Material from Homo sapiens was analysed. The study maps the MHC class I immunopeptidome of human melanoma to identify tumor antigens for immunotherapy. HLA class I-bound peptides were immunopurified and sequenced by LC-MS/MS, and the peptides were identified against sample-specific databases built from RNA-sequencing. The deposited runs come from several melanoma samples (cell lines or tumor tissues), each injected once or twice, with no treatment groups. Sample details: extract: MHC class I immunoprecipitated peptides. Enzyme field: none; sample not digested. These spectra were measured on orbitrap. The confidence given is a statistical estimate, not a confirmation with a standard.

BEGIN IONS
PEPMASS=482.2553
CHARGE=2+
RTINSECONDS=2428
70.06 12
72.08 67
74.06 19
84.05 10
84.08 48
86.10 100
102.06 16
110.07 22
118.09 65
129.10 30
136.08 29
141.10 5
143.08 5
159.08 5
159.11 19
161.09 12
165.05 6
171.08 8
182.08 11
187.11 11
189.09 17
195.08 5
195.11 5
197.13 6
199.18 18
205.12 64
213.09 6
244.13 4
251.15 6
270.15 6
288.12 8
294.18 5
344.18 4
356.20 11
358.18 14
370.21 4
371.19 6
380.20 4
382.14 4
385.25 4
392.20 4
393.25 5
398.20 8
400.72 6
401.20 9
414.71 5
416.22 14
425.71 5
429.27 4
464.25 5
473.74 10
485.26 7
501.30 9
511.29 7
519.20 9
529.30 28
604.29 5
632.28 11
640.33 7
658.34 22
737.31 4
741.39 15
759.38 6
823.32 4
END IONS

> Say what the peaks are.
immonium V 72.08 | immonium T 74.06 | immonium E-H2O 84.05 | immonium K-NH3 84.08 | immonium L/I 86.10 | immonium E 102.06 | y(1)+ 118.09 | internal SA 159.08 | internal TS-CO 161.09 | internal TS-H2O 171.08 | y(2)-H2O+ 187.11 | internal TS 189.09 | y(2)+ 205.12 | b(3)-NH3+ 270.15 | internal SAE 288.12 | internal IET 344.18 | b(7)-H2O++ 371.19 | b(7)++ 380.20 | b(4)-H2O+ 398.20 | internal SAEI 401.20 | b(8)-H2O++ 414.71 | b(4)+ 416.22 | precursor-NH3++ 473.74 | a(5)+ 501.30 | b(5)-H2O+ 511.29 | b(5)+ 529.30 | b(6)-H2O+ 640.33 | b(6)+ 658.34 | b(7)+ 759.38

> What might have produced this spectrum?
KSAEIETSV (prob. 99%)

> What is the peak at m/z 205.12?
The ion y(2)+ gives the peak at m/z 205.12; it corresponds to the last 2 residues (SV), charge 1+.

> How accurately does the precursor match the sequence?
+4.2 ppm, based on a calculated m/z of 482.2533.